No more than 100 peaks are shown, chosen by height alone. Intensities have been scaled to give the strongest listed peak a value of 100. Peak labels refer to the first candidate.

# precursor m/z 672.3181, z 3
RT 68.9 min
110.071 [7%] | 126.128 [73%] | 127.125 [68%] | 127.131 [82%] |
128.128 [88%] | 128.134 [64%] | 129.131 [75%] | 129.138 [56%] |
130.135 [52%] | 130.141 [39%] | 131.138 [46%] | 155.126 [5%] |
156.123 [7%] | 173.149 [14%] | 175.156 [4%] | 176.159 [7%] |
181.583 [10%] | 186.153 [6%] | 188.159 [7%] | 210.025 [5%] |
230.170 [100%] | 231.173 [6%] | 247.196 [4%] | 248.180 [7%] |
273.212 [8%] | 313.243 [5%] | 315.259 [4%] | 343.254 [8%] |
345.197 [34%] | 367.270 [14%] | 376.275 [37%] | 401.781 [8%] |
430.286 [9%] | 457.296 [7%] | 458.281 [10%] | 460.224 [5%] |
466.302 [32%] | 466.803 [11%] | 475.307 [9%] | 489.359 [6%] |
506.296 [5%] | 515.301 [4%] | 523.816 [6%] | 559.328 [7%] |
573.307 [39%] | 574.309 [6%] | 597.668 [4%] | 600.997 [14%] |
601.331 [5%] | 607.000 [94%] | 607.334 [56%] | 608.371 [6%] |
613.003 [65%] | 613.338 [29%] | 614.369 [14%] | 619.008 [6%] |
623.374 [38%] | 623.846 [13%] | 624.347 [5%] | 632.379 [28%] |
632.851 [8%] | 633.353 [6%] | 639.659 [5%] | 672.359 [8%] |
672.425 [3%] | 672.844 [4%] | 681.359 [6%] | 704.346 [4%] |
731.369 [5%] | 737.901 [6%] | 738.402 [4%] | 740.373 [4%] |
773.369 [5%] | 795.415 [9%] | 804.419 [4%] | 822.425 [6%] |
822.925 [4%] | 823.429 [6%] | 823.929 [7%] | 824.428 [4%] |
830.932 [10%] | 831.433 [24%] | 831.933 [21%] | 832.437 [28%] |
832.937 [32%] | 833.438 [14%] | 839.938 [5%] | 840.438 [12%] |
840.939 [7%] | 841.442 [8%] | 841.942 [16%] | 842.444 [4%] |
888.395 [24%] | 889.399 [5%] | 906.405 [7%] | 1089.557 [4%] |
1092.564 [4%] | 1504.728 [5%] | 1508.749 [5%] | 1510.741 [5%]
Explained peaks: 376.28 [y1 +K[TMT6plex]] | 367.27 [y2++ +K[TMT6plex]] | 345.20 [b1 +[TMT6plex]-D] | 458.28 [b2 +I] | 573.31 [b3 +D] | 704.35 [b4 +M] | 401.78 [y3-H3PO4++] | 466.30 [y4-H3PO4++] | 523.82 [y5-H3PO4++] | 773.37 [b5-H3PO4] | 888.40 [b6-H3PO4] | 430.29 [a2] | 639.66 [parent-H3PO4+++] | 230.17 [cleaved tag] | 126.13 [reporter ion] | 127.13 [reporter ion] | 127.13 [reporter ion] | 128.13 [reporter ion] | 128.13 [reporter ion] | 129.13 [reporter ion] | 129.14 [reporter ion] | 130.14 [reporter ion] | 130.14 [reporter ion] | 131.14 [reporter ion] | 231.17 [cleaved tag isotope] | 466.80 [y4-H3PO4++ isotope] | 574.31 [b3 isotope] | 889.40 [b6-H3PO4 isotope]
Sequence: [TMT6plex]-DIDMS[Phospho]DES[Phospho]K[TMT6plex]K[TMT6plex] [99%]
Elemental formula: C70[13C]12H140N15[15N]3O33P2S | Monoisotopic mass: 2013.9340 Da | Mass error: -0.7 ppm | Source protein: Uncharacterized protein (PF3D7_1104300, Q8IIV9) | Residues: 830-839 | Species: Plasmodium falciparum | Measured neutral mass: 2013.932 Da

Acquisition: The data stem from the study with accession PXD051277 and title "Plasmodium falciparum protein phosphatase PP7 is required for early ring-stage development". Sample origin: Plasmodium falciparum 3D7. The study examines the role of the calcium-dependent phosphatase PP7 in asexual blood-stage Plasmodium falciparum using a rapamycin-inducible DiCre gene disruption line. Schizonts from vehicle (DMSO) and rapamycin-treated PP7-HA:loxP parasites (five replicates each) were pooled into one TMT10plex set for phosphoproteomics, so each run mixes both conditions. Experimental condition: strain: 3D7 DiCre PP7-HA:loxP; material: schizonts (saponin-lysed parasite pellet); medium: RPMI 1640 with Albumax II in human erythrocytes; extract: SMOAC phosphopeptide enrichment, basic reversed-phase fractionation; tmt channels: vehicle (DMSO) vs rapamycin-induced PP7 disruption, 5 each; fraction: fraction 4. Peptides were generated by digestion with trypsin. Fragmentation: HCD; instrument: Orbitrap Eclipse.